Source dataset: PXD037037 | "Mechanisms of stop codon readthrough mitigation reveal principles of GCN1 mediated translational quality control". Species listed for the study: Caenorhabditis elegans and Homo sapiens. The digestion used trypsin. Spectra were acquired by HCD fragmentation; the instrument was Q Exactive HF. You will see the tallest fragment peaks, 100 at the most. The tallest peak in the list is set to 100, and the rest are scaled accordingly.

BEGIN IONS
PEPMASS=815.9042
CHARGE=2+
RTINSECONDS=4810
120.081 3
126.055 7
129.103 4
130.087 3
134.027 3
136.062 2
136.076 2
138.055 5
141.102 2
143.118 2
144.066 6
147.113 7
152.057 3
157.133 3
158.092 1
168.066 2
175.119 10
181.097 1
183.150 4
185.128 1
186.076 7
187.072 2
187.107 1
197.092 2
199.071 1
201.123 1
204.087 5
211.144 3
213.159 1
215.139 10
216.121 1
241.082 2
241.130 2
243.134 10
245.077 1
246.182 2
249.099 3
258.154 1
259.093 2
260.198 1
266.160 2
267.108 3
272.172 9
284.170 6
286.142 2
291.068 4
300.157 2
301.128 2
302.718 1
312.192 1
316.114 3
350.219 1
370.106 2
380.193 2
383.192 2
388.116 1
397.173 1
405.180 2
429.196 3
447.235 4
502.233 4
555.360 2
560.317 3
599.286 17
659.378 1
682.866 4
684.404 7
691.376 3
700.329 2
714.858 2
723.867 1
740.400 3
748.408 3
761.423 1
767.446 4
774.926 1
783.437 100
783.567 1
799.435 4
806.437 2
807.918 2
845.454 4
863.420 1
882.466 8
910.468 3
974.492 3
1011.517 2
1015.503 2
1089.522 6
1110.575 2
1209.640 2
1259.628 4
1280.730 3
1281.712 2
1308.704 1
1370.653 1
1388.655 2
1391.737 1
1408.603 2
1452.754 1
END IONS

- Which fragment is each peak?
  129.103 y1-H2O | 130.087 y1-NH3 | 136.076 imm. Y | 147.113 y1 | 215.139 a2 | 243.134 b2 | 266.160 y2-H2O | 284.170 y2 | 429.196 b4 | 447.235 y3 | 560.317 y4 | 659.378 y5 | 845.454 y7 | 974.492 y8 | 1089.522 y9 | 1259.628 y11 | 1370.653 y12-H2O | 1388.655 y12

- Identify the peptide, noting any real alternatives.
  IEEGIDEGEVLYHK
Posterior probability: 99%

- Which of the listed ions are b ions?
  b2 and b4.

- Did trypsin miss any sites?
  Missed cleavages: none.

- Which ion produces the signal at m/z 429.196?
  The signal at m/z 429.196 is annotated b4: the first 4 residues (IEEG), charge 1+.